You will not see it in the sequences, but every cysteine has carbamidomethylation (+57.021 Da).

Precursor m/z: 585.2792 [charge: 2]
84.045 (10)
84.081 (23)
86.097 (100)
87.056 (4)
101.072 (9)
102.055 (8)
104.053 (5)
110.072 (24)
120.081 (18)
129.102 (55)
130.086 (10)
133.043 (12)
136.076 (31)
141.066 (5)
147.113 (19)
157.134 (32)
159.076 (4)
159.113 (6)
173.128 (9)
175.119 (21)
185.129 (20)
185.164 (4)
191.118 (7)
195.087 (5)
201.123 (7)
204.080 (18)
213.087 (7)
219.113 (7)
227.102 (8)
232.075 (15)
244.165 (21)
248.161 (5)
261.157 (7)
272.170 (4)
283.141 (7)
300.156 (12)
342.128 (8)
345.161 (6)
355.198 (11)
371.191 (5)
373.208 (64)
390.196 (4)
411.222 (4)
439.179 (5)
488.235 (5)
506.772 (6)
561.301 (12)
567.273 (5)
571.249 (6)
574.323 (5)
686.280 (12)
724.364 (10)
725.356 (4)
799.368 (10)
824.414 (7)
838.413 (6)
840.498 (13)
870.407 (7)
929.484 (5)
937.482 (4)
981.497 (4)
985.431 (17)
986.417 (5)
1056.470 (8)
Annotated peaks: 84.081 [K-17 immonium] | 86.097 [L/I immonium] | 129.102 [y1-18] | 130.086 [y1-17] | 133.043 [C(cam) immonium] | 136.076 [Y immonium] | 147.113 [y1] | 157.134 [a2] | 185.129 [b2] | 248.161 [y2] | 300.156 [b3] | 371.191 [b4] | 411.222 [y3] | 571.249 [y4] | 686.280 [y5] | 799.368 [y6] | 870.407 [y7] | 985.431 [y8] | 1056.470 [y9]
Interpretation: LADAIDCYTK (99%)
Theoretical neutral mass: 1168.5434 Da | Precursor mass error: +0.4 ppm | Explained intensity: 48% | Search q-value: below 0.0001 | From protein: Stress-induced-phosphoprotein 1/ putative TPR repeat family protein (QR46_0123, A0A132P0E7) | Protein positions: 19-28 | Order taken from the database: none

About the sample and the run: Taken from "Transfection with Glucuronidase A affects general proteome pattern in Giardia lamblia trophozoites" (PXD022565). Taxon: Giardia duodenalis assemblage B. Recorded for this sample: strain: WBC6; material: trophozoites; genotype: wild type (untransfected); medium: modified TYI-S-33. Proteolysis was carried out with trypsin. Precursors were fragmented using HCD; instrument: Q Exactive HF.